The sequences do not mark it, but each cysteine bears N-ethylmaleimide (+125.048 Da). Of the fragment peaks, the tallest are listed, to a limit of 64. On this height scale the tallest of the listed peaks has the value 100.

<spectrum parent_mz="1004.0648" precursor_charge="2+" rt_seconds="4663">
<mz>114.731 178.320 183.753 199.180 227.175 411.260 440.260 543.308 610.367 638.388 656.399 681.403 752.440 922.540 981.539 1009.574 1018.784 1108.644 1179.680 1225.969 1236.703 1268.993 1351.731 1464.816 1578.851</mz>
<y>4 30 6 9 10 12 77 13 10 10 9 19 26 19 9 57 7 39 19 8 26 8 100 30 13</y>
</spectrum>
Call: LLTTNLN(deam)GAVSGIAAGIPAPR - 99%
Modified residues: deamidation on N7
Error: -0.5 ppm
Cleavages seen: 13 of 20
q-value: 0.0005
Ion assignments: [(199.180, "a2"), (227.175, "b2"), (411.260, "b4-H2O"), (440.260, "y4"), (543.308, "b5"), (610.367, "y6"), (638.388, "b6-H2O"), (656.399, "b6"), (681.403, "y7"), (752.440, "y8"), (922.540, "y10"), (1009.574, "y11"), (1108.644, "y12"), (1179.680, "y13"), (1236.703, "y14"), (1351.731, "y15"), (1464.816, "y16"), (1578.851, "y17")]

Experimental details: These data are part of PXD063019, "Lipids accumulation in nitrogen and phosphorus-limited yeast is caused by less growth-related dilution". The study covers Yarrowia lipolytica and Rhodotorula toruloides. Peptides were generated by digestion with trypsin. How were the ions fragmented? By HCD.